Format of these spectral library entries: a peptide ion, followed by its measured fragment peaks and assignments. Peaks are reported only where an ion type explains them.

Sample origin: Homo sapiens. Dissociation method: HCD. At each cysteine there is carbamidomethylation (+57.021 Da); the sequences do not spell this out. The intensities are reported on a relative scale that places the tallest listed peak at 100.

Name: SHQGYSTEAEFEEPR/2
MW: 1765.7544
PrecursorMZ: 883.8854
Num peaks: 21
175.119 9 y1
197.103 7 a2
225.098 100 b2
255.146 4 y2-NH3
272.172 39 y2
335.146 6 b3-H2O
353.155 29 b3
401.214 5 y3
410.179 5 b4
573.242 5 b5
677.324 27 y5
806.366 7 y6
874.879 8 p-H2O 2+
877.412 8 y7
1090.434 6 b10
1107.506 21 y9
1194.532 39 y10
1357.610 8 y11
1414.616 70 y12
1525.633 28 y13-NH3
1542.675 50 y13
Conf.: 0.99

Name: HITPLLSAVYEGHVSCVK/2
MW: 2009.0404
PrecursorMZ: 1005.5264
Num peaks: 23
183.151 3 internal PL-CO
211.144 3 internal PL
215.138 3 internal IT
223.155 82 a2
251.150 100 b2
312.192 4 internal ITP
352.198 46 b3
406.211 6 y3
493.243 26 y4
592.317 12 y5
675.418 7 b6
786.387 26 y7
880.449 15 y16 2+
915.426 6 y8
996.521 6 p-H2O 2+
997.024 18 p-NH3 2+
1078.504 30 y9
1177.568 5 y10
1248.613 8 y11
1335.651 25 y12
1658.868 73 y15
1759.902 47 y16
1760.898 56 y16 13C
Conf.: 0.99

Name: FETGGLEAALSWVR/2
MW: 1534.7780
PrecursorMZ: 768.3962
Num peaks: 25
120.081 100 immonium F
143.117 6 internal GL-CO
159.092 35 immonium W
171.113 6 internal GL
175.119 20 y1
216.098 15 internal TGG
243.134 8 internal LE
249.123 71 a2
274.187 6 y2
277.118 66 b2
329.182 8 internal TGGL
378.167 7 b3
460.266 6 y3
492.208 7 b5
547.299 35 y4
587.290 4 b6-H2O
660.381 44 y5
731.425 58 y6
802.458 75 y7
913.489 4 y8-H2O
931.499 90 y8
1044.576 21 y9
1101.601 38 y10
1158.624 63 y11
1259.669 76 y12
Conf.: 0.99